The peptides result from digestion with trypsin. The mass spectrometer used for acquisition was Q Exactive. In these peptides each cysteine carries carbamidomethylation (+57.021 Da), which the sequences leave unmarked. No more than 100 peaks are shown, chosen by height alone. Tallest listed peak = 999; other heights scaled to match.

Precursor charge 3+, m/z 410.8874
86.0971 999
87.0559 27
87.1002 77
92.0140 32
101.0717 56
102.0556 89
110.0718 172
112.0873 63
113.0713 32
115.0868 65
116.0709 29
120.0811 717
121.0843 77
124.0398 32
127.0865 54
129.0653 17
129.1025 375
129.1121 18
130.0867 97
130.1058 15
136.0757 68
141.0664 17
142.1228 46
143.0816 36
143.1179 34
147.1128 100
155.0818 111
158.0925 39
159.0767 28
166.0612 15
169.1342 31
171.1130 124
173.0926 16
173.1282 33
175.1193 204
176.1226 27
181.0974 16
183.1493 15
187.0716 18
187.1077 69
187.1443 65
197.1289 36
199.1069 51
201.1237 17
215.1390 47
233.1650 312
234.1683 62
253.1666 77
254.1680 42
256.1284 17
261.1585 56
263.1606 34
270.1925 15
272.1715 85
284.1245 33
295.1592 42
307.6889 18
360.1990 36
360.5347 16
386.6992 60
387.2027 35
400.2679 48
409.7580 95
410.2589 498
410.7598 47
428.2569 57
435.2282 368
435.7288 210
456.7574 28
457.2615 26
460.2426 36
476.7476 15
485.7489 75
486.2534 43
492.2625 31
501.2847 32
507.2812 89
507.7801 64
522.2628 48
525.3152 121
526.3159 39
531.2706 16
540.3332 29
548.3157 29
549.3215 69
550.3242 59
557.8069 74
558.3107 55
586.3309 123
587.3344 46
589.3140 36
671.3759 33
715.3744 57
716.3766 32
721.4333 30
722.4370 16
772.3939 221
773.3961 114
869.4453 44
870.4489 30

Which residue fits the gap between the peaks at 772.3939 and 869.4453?
The observed gap, 97.0514, agrees with the residue mass of proline (P), 97.0528.

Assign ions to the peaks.
m/z 175.1193: y1 +R
m/z 272.1715: y2 +P
m/z 400.2679: y3 +K
m/z 586.3309: y5 +GE
m/z 715.3744: y6 +E
m/z 772.3939: y7 +G
m/z 386.6992: y7^2
m/z 869.4453: y8 +P
m/z 435.2282: y8^2
m/z 485.7489: y9^2 +T
m/z 261.1585: b2 +FI
m/z 158.0925: y1-17
m/z 476.7476: y9-18^2
m/z 233.1650: a2
m/z 127.0865: internal PG-28
m/z 155.0818: internal PG
m/z 159.0767: internal GE-28
m/z 171.1130: internal TP-28
m/z 181.0974: internal TP-18
m/z 187.0716: internal GE
m/z 187.1443: internal IT-28
m/z 197.1289: internal IT-18
m/z 199.1069: internal TP
m/z 215.1390: internal IT
m/z 256.1284: internal TPG
m/z 284.1245: internal PGE
m/z 86.0971: immonium L/I
m/z 102.0556: immonium E
m/z 112.0873: immonium R-17
m/z 120.0811: immonium F
m/z 129.1121: immonium R
m/z 87.1002: immonium L/I iso1
m/z 121.0843: immonium F iso1
m/z 176.1226: y1 iso1
m/z 234.1683: a2 iso1
m/z 387.2027: y7^2 iso1
m/z 435.7288: y8^2 iso1
m/z 486.2534: y9^2 iso1
m/z 587.3344: y5 iso1
m/z 716.3766: y6 iso1
m/z 773.3961: y7 iso1
m/z 870.4489: y8 iso1

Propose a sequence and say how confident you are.
- FITPGEGEKPR (99%)

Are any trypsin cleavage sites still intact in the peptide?
None present.